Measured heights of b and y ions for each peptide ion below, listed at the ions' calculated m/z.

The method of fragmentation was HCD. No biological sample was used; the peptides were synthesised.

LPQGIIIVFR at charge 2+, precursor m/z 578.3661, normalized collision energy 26
175.119 ... 10 <y1+>
211.144 ... 60 <b2+>
322.187 ... 30 <y2+>
339.203 ... 30 <b3+>
396.224 ... 60 <b4+>
421.256 ... 50 <y3+>
473.298 ... 40 <y8++>
509.308 ... 70 <b5+>
521.824 ... 999 <y9++>
534.340 ... 80 <y4+>
622.392 ... 30 <b6+>
647.424 ... 150 <y5+>
735.476 ... 10 <b7+>
760.508 ... 30 <y6+>
817.529 ... 240 <y7+>
945.588 ... 210 <y8+>
1042.641 ... 30 <y9+>

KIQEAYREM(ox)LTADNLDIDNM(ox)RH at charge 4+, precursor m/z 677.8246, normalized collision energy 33
156.077 ... 999 <y1+>
230.110 ... 41 <y3++>
242.186 ... 96 <b2+>
287.132 ... 151 <y4++>
312.178 ... 96 <y2+>
344.645 ... 137 <y5++>
370.245 ... 55 <b3+>
401.187 ... 246 <y6++>
458.701 ... 96 <y7++>
460.571 ... 27 <b11+++>
499.287 ... 14 <b4+>
509.769 ... 14 <b8++>
515.243 ... 82 <y8++>
570.325 ... 14 <b5+>
572.264 ... 27 <y9++>
573.256 ... 219 <y4+>
583.287 ... 110 <b9++>
598.301 ... 27 <b15+++>
607.270 ... 27 <y15+++>
639.829 ... 96 <b10++>
665.296 ... 41 <y11++>
674.338 ... 55 <b17+++>
688.283 ... 452 <y5+>
725.872 ... 82 <b12++>
780.351 ... 41 <y19+++>
783.385 ... 356 <b13++>
801.367 ... 178 <y6+>
823.037 ... 27 <y20+++>
840.406 ... 383 <b14++>
896.949 ... 27 <b15++>
916.394 ... 205 <y7+>
954.462 ... 96 <b16++>
1029.478 ... 41 <y8+>

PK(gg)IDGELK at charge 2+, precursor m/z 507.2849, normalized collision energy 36
147.113 ... 999 <y1+>
260.197 ... 629 <y2+>
340.198 ... 450 <b2+>
446.261 ... 230 <y4+>
453.282 ... 270 <b3+>
561.288 ... 160 <y5+>
568.309 ... 210 <b4+>
625.330 ... 290 <b5+>
674.372 ... 370 <y6+>
754.373 ... 659 <b6+>
867.457 ... 140 <b7+>
916.510 ... 250 <y7+>

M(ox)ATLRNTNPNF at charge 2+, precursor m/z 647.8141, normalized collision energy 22
166.086 ... 20 <y1+>
219.080 ... 90 <b2+>
280.129 ... 20 <y2+>
320.127 ... 30 <b3+>
377.182 ... 999 <y3+>
459.727 ... 170 <b8++>
491.225 ... 50 <y4+>
508.253 ... 90 <b9++>
565.275 ... 310 <b10++>
589.313 ... 20 <b5+>
703.356 ... 20 <b6+>
804.403 ... 60 <b7+>
862.417 ... 30 <y7+>
918.446 ... 789 <b8+>
975.501 ... 20 <y8+>
1076.548 ... 30 <y9+>

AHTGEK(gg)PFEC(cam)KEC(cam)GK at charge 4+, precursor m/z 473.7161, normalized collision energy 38
147.113 ... 180 <y1+>
204.134 ... 290 <y2+>
209.103 ... 999 <b2+>
310.151 ... 130 <b3+>
311.155 ... 30 <y5++>
364.165 ... 440 <y3+>
367.172 ... 50 <b4+>
493.208 ... 300 <y4+>
496.215 ... 100 <b5+>
529.226 ... 80 <y8++>
577.752 ... 60 <y9++>
763.342 ... 60 <y11++>
781.333 ... 60 <y6+>
910.376 ... 50 <y7+>
1154.497 ... 140 <y9+>

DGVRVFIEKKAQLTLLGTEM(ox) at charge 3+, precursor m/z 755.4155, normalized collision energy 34
166.053 ... 999 <y1+>
272.124 ... 20 <b3+>
295.096 ... 200 <y2+>
396.144 ... 70 <y3+>
428.225 ... 50 <b4+>
453.165 ... 60 <y4+>
566.249 ... 70 <y5+>
586.843 ... 50 <b10++>
622.362 ... 60 <b11++>
674.362 ... 90 <b6+>
686.391 ... 70 <b12++>
742.933 ... 130 <b13++>
787.446 ... 130 <b7+>
793.457 ... 170 <b14++>
849.999 ... 270 <b15++>
906.541 ... 330 <b16++>
916.489 ... 210 <b8+>
935.051 ... 140 <b17++>
985.575 ... 130 <b18++>
1044.584 ... 110 <b9+>
1050.097 ... 90 <b19++>
1172.679 ... 40 <b10+>